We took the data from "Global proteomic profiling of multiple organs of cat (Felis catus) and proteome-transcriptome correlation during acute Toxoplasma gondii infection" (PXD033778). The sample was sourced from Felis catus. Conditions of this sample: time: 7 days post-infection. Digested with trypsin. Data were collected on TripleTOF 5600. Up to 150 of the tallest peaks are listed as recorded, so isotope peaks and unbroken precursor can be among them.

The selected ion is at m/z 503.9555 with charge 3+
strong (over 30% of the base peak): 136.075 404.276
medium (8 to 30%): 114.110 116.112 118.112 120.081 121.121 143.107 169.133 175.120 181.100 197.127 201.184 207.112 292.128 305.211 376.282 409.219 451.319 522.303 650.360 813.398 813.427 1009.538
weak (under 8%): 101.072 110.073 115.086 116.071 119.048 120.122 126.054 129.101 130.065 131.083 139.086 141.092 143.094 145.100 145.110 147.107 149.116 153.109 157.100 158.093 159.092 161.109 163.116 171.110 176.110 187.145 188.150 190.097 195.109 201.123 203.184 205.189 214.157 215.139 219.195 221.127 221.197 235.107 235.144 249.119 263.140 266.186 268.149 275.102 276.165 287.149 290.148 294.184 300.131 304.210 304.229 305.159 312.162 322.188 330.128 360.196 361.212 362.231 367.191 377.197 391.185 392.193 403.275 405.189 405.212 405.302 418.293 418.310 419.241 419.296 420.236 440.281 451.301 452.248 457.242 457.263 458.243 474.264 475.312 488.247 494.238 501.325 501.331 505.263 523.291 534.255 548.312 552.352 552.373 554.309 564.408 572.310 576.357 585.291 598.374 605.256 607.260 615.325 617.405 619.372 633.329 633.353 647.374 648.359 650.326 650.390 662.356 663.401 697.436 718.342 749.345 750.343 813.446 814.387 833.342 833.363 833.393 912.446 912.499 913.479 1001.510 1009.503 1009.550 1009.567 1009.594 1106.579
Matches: {"[iTRAQ8plex]-VPPVYQISFR": "90%"}
Theoretical neutral mass: 1508.8658 Da
Share of listed intensity explained: 53%
Bond coverage: 9 of 9
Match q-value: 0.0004
Source protein: Cytochrome P450 (CYP2B6, A0A3G1CJ04)
Position in protein: 480-489
Labelled peaks:
101.07 → imm(Q)
114.11 → tag reporter
116.11 → tag reporter
118.11 → tag reporter
120.12 → tag reporter
121.12 → tag reporter
136.08 → imm(Y)
158.09 → y1-NH3
169.13 → internal PV-CO
175.12 → y1
197.13 → internal PV
201.12 → internal IS
207.11 → internal SF-CO
235.11 → internal SF
235.14 → internal VY-CO
263.14 → internal VY
292.13 → internal YQ
294.18 → internal PPV
305.16 → y2-NH3
305.21 → whole tag
322.19 → y2
376.28 → a1
392.19 → y3-NH3
404.28 → b1
405.21 → internal YQI
409.22 → y3
457.24 → internal PPVY
488.25 → internal PVYQ
501.33 → b2
522.30 → y4
633.33 → y5-NH3
650.36 → y5
813.43 → y6
912.50 → y7
1009.55 → y8
1106.58 → y9